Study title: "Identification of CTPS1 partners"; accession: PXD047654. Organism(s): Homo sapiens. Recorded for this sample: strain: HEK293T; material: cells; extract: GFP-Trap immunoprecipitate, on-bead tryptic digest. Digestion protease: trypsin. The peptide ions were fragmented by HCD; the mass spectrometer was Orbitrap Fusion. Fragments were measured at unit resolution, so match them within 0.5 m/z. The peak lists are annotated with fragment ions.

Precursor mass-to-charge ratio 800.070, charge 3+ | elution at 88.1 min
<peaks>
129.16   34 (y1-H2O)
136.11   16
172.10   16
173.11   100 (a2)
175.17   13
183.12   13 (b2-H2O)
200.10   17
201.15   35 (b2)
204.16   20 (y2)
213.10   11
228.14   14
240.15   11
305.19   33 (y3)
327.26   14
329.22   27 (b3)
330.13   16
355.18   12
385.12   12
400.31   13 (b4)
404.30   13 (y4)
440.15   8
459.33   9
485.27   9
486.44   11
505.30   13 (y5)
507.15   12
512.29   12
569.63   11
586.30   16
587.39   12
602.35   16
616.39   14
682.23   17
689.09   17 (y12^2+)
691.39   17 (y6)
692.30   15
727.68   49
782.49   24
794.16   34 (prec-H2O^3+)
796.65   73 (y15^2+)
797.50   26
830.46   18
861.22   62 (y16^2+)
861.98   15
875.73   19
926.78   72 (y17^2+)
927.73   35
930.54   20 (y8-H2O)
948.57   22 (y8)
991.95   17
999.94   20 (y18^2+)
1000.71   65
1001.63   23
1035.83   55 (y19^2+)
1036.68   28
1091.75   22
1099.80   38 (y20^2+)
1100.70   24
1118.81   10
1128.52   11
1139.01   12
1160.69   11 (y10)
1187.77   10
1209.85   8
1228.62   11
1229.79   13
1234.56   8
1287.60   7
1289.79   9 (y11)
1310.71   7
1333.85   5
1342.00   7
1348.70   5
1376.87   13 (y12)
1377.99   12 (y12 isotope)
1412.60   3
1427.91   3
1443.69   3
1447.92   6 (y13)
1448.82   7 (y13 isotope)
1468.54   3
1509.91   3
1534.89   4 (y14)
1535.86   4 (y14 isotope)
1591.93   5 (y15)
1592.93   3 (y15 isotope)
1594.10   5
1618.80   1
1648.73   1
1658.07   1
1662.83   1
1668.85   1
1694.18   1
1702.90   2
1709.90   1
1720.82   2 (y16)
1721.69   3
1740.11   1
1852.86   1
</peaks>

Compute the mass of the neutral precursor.
The calculation (m/z − 1.00728) × 3 returns 2397.188 Da.

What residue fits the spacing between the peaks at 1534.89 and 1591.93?
Gap: 57.04 | Match: glycine (G) | Residue mass: 57.02

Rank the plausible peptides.
TVQAFMEGSASEVLKEWTVTGK
Conf.: 0.99